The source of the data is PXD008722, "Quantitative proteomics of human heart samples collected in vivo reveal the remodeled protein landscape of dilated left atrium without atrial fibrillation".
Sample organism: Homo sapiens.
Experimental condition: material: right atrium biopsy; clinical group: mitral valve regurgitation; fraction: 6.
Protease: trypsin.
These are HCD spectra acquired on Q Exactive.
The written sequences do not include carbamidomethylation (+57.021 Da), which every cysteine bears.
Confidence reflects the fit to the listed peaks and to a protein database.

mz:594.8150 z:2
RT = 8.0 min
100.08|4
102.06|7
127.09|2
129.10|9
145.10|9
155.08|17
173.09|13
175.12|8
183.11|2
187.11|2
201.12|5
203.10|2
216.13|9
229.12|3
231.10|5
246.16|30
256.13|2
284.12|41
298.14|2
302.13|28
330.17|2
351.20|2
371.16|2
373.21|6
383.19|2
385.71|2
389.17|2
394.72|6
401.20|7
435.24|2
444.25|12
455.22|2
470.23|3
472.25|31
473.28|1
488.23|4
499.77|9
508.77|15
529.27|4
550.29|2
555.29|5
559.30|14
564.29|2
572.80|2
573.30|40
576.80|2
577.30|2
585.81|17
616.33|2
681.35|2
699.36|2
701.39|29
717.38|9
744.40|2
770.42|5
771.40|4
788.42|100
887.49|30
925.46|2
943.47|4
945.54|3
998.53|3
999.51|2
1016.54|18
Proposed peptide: ATEVSKTPEAR [high]
Modified residues: none
Bonds covered: 9 of 10
Protein match: Melanoma-associated antigen D2 (MAGED2, Q9UNF1)
Location: 66-76
Organism: Homo sapiens
Observed mass: 1187.615 Da
Annotated peaks:
100.08|4 = none
102.06|7 = E immonium
127.09|2 = none
129.10|9 = none
145.10|9 = a2
155.08|17 = b2-H2O
173.09|13 = b2
175.12|8 = y1
183.11|2 = none
187.11|2 = int. VS
201.12|5 = int. EV-CO
203.10|2 = int. TE-CO
216.13|9 = int. SK
229.12|3 = int. EV
231.10|5 = int. TE
246.16|30 = y2
256.13|2 = none
284.12|41 = b3-H2O
298.14|2 = int. PEA
302.13|28 = b3
330.17|2 = int. TEV
351.20|2 = y6^2
371.16|2 = none
373.21|6 = a4
383.19|2 = b4-H2O
385.71|2 = y7-H2O^2
389.17|2 = none
394.72|6 = y7^2
401.20|7 = b4
435.24|2 = y8-H2O^2
444.25|12 = y8^2
455.22|2 = y4-NH3
470.23|3 = b5-H2O
472.25|31 = y4
473.28|1 = none
488.23|4 = b5
499.77|9 = y9-H2O^2
508.77|15 = y9^2
529.27|4 = none
550.29|2 = y10-H2O^2
555.29|5 = y5-H2O
559.30|14 = y10^2
564.29|2 = none
572.80|2 = none
573.30|40 = y5
576.80|2 = none
577.30|2 = none
585.81|17 = p-H2O^2
616.33|2 = b6
681.35|2 = none
699.36|2 = b7-H2O
701.39|29 = y6
717.38|9 = b7
744.40|2 = none
770.42|5 = y7-H2O
771.40|4 = y7-NH3
788.42|100 = y7
887.49|30 = y8
925.46|2 = b9-H2O
943.47|4 = b9
945.54|3 = none
998.53|3 = y9-H2O
999.51|2 = y9-NH3
1016.54|18 = y9